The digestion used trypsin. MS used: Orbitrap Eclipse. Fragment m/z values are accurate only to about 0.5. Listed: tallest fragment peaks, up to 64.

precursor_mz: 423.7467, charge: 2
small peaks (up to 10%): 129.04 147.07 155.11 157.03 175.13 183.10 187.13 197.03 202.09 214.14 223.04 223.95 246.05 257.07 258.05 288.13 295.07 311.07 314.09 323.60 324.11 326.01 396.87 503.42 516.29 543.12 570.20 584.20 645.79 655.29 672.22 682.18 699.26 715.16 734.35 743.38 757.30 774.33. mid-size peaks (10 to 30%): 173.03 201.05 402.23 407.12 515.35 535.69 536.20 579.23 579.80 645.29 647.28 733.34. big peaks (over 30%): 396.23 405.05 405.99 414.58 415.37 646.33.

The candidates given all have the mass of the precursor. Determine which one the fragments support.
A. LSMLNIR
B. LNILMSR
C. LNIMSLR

Candidate A: LSMLNIR.

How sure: high
Ion assignments:
m/z 157.03: y1-H2O
m/z 173.03: a2
m/z 175.13: y1
m/z 183.10: b2-H2O
m/z 201.05: b2
m/z 288.13: y2
m/z 314.09: b3-H2O
m/z 402.23: y3
m/z 414.58: p-H2O^2
m/z 515.35: y4
m/z 516.29: y4+i
m/z 646.33: y5
m/z 647.28: y5+i
m/z 733.34: y6
m/z 734.35: y6+i